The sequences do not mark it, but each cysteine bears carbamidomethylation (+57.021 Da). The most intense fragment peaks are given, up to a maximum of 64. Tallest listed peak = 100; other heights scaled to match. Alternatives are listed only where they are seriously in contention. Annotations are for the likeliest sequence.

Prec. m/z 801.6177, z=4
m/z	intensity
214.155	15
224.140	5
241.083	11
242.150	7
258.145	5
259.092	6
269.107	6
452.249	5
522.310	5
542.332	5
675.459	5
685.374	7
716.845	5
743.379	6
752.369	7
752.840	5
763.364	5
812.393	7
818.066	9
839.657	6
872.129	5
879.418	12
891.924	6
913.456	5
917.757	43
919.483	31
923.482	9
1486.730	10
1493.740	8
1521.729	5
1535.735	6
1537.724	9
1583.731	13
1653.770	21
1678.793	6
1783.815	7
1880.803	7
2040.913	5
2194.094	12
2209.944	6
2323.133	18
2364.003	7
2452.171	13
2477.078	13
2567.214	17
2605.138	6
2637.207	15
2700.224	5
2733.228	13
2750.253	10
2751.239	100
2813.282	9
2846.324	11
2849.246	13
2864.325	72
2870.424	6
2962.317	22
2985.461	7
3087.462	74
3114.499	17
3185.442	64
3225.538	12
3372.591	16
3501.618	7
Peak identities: [(542.332, "y5"), (2194.094, "y20"), (2323.133, "y21"), (2452.171, "y22"), (818.066, "y22^3"), (2567.214, "y23"), (2849.246, "y25"), (2962.317, "y26"), (242.150, "b2"), (258.145, "y2-17"), (2751.239, "y25-98"), (2864.325, "y26-98"), (224.140, "b2-18"), (452.249, "b4-18"), (214.155, "a2")]
Match: QLLDS(ph)DEEQEEDEGRNRAPELGAPGIQK (90%)
PTMs: phosphorylation on S5
Chemical formula: C128H208N39O55P
Theoretical neutral mass: 3202.4416 Da
Matched intensity: 35%
Backbone bonds with an ion: 7 of 27
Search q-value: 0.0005
Taxon: Homo sapiens
Precursor neutral mass: 3202.442 Da

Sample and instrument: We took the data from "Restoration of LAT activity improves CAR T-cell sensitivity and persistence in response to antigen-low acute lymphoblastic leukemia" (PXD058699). Taxon: Homo sapiens. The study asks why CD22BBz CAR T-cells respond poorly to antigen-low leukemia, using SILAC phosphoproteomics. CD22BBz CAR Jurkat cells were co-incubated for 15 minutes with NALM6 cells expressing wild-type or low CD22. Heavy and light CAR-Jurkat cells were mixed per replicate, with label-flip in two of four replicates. Digestion of the proteins employed trypsin. Data were collected on Q Exactive HF-X. Processing: isotope clusters collapsed and converted to charge 1; other peaks left as measured.